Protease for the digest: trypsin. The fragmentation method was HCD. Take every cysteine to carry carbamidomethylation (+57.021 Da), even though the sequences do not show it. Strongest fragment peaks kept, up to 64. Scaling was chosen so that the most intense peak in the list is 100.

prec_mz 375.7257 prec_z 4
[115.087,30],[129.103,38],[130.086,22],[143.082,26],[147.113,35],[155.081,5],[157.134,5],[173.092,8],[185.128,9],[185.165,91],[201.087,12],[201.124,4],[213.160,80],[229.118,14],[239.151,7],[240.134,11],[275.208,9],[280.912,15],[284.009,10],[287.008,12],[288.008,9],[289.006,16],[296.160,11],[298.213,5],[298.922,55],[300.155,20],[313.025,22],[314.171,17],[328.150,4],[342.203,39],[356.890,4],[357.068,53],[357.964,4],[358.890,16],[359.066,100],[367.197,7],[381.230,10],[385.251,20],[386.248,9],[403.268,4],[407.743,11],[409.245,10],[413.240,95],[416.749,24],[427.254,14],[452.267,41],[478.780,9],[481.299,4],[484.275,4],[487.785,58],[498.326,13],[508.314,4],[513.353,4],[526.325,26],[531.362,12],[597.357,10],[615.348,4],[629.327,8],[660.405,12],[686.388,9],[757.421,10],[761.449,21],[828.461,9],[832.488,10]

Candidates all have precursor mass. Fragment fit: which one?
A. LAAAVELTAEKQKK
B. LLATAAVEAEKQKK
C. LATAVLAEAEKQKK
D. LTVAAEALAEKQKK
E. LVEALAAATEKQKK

E: LVEALAAATEKQKK.

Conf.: 99%
Fragment annotation:
int(AA-CO)	115.087
y1-H2O+	129.103
y1-NH3+	130.086
int(AA)	143.082
y1+	147.113
int(AT-H2O)	155.081
int(AL-CO)	157.134
int(AT)	173.092
int(AL)	185.128
a2+	185.165
int(EA)	201.087
int(VE-CO)	201.124
b2+	213.160
int(VE)	229.118
y2+	275.208
int(EAL-H2O)	296.160
int(VEA)	300.155
int(EAL)	314.171
b3+	342.203
y6++	381.230
y3+	403.268
y7-H2O++	407.743
b4+	413.240
y7++	416.749
y8++	452.267
y9-H2O++	478.780
y9++	487.785
a5+	498.326
b5-H2O+	508.314
y4-H2O+	513.353
b5+	526.325
y4+	531.362
b6+	597.357
y5+	660.405
y6+	761.449
y7+	832.488